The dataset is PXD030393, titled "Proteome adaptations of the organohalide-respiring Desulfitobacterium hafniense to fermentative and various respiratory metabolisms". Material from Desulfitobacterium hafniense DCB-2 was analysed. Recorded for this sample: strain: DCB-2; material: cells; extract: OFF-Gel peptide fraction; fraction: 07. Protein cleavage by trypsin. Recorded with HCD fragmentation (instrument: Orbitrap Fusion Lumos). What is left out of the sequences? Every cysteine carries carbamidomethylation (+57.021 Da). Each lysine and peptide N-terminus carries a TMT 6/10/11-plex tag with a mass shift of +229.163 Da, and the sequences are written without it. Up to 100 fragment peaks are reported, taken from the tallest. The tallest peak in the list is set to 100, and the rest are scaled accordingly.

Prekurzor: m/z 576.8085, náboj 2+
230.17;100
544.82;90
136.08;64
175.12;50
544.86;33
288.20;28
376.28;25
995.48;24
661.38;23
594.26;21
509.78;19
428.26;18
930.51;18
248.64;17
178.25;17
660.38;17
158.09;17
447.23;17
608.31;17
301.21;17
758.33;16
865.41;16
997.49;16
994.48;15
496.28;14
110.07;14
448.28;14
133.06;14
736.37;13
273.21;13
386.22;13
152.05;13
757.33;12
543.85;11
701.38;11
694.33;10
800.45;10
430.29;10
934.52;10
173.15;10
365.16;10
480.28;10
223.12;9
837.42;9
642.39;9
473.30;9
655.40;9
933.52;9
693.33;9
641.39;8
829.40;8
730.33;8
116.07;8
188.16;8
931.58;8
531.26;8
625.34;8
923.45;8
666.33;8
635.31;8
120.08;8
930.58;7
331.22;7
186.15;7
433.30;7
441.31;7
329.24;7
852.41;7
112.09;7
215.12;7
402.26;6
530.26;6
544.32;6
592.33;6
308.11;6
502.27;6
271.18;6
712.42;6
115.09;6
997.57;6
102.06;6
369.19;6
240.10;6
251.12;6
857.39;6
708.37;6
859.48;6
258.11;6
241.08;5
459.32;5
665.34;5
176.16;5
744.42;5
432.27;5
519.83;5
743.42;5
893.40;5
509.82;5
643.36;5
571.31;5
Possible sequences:
1. AFCQEIR (98%)
Modifications: only the fixed ones
Calculated monoisotopic mass: 1151.5960 Da
Explained intensity: 26%
Protein: DUF3893 domain-containing protein (Dhaf_0647, B8FVS6)
Organism: Desulfitobacterium hafniense
Neutral mass: 1151.602 Da
Assigned peaks: 102.06 imm E, 112.09 imm R-NH3, 120.08 imm F, 158.09 y1-NH3, 175.12 y1, 230.17 whole tag, 271.18 y2-NH3, 273.21 a1, 288.20 y2, 301.21 b1, 448.28 b2, 608.31 b3, 708.37 a4, 736.37 b4, 837.42 a5, 852.41 y6, 865.41 b5